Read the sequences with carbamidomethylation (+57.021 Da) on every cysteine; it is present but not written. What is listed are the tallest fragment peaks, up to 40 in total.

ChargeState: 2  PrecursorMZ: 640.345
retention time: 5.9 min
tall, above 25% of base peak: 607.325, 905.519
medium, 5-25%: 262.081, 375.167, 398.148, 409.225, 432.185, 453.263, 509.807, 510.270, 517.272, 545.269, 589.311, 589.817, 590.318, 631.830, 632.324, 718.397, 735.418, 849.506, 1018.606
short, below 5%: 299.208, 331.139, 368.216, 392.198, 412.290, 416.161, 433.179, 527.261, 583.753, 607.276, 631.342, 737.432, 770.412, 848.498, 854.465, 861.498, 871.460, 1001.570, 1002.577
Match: TCIGLKPTPHR
Reliability: firm
Modifications: only the fixed ones | Formula: C55H94N18O15S | Calculated monoisotopic mass: 1278.6867 Da | Cleavages seen: 8 of 10 | Precursor neutral mass: 1278.675 Da | Order not shown by the fragments: P9-R11
Assignments: 262.081 -> b2, 331.139 -> CIG internal, 368.216 -> y6++, 375.167 -> b3, 392.198 -> y3-NH3, 409.225 -> y3, 432.185 -> b4, 453.263 -> y8++, 509.807 -> y9++, 510.270 -> y4, 517.272 -> a5, 527.261 -> b5-H2O, 545.269 -> b5, 589.311 -> y5-H2O, 589.817 -> y10++, 590.318 -> y10++ 13C, 607.325 -> y5, 631.342 -> p-H2O++, 631.830 -> p-NH3++, 718.397 -> y6-NH3, 735.418 -> y6, 770.412 -> b7, 848.498 -> y7, 871.460 -> b8, 905.519 -> y8, 1001.570 -> y9-NH3, 1018.606 -> y9

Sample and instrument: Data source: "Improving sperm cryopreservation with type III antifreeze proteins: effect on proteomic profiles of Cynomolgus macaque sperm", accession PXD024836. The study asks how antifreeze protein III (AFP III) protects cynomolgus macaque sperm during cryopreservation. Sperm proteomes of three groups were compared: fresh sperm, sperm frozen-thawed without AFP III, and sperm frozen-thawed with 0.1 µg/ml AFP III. Conditions of this sample: organism: Macaca fascicularis; material: sperm. Proteolysis was carried out with trypsin. Recorded on timsTOF Pro.